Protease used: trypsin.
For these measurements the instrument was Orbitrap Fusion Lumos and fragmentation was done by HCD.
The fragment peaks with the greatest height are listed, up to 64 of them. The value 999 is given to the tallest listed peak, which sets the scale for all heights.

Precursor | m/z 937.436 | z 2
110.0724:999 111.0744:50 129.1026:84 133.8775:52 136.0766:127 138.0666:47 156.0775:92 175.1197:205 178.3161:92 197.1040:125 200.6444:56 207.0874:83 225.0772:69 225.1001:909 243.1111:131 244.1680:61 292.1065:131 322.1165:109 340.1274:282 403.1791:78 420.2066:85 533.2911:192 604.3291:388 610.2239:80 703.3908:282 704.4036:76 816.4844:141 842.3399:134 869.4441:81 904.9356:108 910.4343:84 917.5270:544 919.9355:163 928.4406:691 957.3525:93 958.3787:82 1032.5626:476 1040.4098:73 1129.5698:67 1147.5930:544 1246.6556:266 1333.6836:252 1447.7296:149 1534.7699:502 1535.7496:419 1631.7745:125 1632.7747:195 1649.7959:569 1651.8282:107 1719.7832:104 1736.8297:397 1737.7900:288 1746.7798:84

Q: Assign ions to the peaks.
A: 175.12 is y1, 420.21 is y3, 533.29 is y4, 604.33 is y5, 703.39 is y6, 816.48 is y7, 917.53 is y8, 1032.56 is y9, 1147.59 is y10, 1246.66 is y11, 1333.68 is y12, 1447.73 is y13, 1534.77 is y14, 1649.80 is y15, 1736.83 is y16, 225.10 is b2, 340.13 is b3, 842.34 is b8, 957.35 is b9, 403.18 is y3-17, 1129.57 is y10-18, 1631.77 is y15-18, 1632.77 is y15-17, 1719.78 is y16-17, 207.09 is b2-18, 322.12 is b3-18, 610.22 is b6-18, 1040.41 is b10-18, 197.10 is a2, 928.44 is precursor-18(2+), 110.07 is immonium H, 111.07 is immonium H 13C

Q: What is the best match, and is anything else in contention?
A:
* HSN(deam)SNSVDDTIVALNMR [0.99]

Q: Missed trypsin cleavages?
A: No missed sites.

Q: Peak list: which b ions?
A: b2, b3, b8 and b9.

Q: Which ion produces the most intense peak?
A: m/z 110.0724, ion immonium H, the immonium ion of histidine.